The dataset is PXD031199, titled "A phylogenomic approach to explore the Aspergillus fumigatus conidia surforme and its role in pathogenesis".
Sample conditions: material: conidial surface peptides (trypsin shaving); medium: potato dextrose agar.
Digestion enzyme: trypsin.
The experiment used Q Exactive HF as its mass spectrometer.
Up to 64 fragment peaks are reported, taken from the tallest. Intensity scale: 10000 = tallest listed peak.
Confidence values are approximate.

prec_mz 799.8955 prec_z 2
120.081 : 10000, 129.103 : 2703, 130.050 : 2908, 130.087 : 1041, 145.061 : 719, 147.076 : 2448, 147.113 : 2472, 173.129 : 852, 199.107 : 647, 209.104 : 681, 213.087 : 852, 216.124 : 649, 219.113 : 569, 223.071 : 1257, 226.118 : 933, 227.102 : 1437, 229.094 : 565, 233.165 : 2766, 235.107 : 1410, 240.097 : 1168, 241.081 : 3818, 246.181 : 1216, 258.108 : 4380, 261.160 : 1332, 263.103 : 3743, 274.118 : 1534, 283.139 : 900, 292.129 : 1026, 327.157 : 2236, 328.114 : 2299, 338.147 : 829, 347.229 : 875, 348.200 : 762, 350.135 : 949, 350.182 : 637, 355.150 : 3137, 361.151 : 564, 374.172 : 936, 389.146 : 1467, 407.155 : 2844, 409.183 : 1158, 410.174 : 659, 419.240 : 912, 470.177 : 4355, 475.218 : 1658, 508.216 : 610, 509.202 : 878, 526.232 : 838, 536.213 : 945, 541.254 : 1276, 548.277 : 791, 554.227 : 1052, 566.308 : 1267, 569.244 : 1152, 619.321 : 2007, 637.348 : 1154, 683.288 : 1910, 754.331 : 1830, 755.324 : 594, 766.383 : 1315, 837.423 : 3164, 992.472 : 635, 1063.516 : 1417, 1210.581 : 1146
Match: FAPIHAEAPEFIEQ
ID confidence: 99%
Modifications: none; Elemental formula: C75H107N17O22; Calculated mass: 1597.7777 Da; Explained intensity: 35%; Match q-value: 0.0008; Observed mass: 1597.776 Da; Cleavage: one end was not made by the enzyme; Stretches of unproven order: F1-A2, P3-H5, P9-E10, I12-E13
Ion assignments:
- 120.08: immonium F
- 130.05: y1-NH3
- 147.08: y1
- 219.11: b2
- 258.11: y2-H2O
- 338.15: int HAE
- 348.20: int PIH
- 374.17: int PEF
- 409.18: int HAEA
- 419.24: int APIH
- 566.31: b5
- 619.32: int PIHAEA
- 637.35: b6
- 766.38: b7
- 837.42: b8
- 1063.52: b10
- 1210.58: b11